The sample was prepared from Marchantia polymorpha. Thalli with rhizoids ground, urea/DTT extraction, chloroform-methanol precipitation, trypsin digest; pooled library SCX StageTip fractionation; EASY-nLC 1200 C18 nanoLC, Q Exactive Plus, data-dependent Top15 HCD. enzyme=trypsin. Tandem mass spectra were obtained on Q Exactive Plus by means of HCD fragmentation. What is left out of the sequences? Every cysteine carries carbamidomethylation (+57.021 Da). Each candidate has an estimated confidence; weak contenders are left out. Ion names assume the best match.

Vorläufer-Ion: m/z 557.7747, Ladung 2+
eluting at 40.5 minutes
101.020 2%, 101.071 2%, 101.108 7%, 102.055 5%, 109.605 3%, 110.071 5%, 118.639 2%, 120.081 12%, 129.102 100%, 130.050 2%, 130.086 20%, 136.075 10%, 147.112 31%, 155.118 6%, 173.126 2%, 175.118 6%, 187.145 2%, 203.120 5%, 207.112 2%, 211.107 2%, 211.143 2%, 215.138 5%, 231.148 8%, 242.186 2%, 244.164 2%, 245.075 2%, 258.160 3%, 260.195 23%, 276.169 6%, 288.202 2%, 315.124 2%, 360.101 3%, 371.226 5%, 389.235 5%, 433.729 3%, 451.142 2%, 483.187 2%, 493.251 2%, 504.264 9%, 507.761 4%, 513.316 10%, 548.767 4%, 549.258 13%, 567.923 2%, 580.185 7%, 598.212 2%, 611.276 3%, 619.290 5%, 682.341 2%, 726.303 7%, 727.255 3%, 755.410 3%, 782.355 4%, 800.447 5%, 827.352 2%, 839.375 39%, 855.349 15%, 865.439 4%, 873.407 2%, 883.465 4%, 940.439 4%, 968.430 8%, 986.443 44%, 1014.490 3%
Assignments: 101.108: a1, 102.055: Imm-E, 120.081: Imm-F, 129.102: y1-H2O, 130.086: y1-NH3, 136.075: Imm-Y, 147.112: y1, 242.186: y2-H2O, 245.075: int DE, 258.160: b2-H2O, 260.195: y2, 276.169: b2, 360.101: int DDE, 371.226: y3-H2O, 389.235: y3, 451.142: int GYDD, 483.187: int FGYD, 504.264: y4, 548.767: prec-H2O++, 549.258: prec-NH3++, 611.276: b5, 619.290: y5, 726.303: b6, 782.355: y6, 827.352: a7, 839.375: y7, 855.349: b7, 940.439: a8, 968.430: b8, 986.443: y8
Best hit: KFGYDDEIK
Match confidence: almost certain
Mods: none
Precursor error: +0.5 ppm
Intensity explained: 78%
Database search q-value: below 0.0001
From protein: Mitochondrial Rho GTPase (AXG93_4530s1130, A0A176VVL6)
Measured neutral mass: 1113.535 Da